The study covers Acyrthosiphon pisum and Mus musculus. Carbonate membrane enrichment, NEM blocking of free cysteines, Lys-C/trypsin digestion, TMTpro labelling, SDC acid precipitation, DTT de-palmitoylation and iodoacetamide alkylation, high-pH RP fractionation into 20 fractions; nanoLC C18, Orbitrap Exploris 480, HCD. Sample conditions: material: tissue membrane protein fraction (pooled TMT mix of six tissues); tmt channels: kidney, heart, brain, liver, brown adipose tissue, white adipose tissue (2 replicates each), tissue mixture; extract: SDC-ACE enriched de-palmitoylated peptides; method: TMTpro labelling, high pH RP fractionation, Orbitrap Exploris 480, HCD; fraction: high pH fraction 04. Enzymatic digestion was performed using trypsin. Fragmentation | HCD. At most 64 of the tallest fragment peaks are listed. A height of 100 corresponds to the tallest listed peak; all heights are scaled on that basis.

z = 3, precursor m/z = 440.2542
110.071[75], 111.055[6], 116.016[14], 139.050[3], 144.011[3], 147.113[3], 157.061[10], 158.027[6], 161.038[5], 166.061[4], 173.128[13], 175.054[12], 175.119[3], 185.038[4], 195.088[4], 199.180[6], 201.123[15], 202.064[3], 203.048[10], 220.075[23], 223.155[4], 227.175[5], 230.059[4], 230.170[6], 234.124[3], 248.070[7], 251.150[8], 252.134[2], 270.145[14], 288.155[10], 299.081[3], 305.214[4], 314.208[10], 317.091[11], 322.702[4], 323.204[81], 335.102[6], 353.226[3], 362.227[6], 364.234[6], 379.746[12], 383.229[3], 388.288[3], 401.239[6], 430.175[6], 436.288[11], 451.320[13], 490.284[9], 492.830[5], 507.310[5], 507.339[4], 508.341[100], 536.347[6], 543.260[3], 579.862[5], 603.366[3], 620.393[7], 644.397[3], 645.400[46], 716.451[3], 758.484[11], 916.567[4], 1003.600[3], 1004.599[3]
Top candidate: C[Carbamidomethyl]SSILLHGK[TMTpro] 0.99
Protein match: Sodium/potassium-transporting ATPase subunit alpha-1 (Atp1a1, Q8VDN2); Organism: Mus musculus
Annotation:
y(1)	451.320
y(2)	508.341
y(3)	645.400
y(3)++	323.204
y(4)	758.484
y(4)++	379.746
y(5)++	436.288
y(6)++	492.830
y(7)++	536.347
y(8)++	579.862
b(2)	248.070
b(3)	335.102
b(2)-H2O	230.059
b(3)-H2O	317.091
b(4)-H2O	430.175
b(5)-H2O	543.260
a(2)	220.075
int(SI-CO)	173.128
int(HG)	195.088
int(IL-CO)	199.180
int(SI)	201.123
int(LH-CO)	223.155
int(IL)	227.175
int(LH)	251.150
int(SSI-H2O)	270.145
int(SSI)	288.155
int(SIL)	314.208
int(LLH)	364.234
int(SSIL)	401.239
Imm-H	110.071
cleaved tag	305.214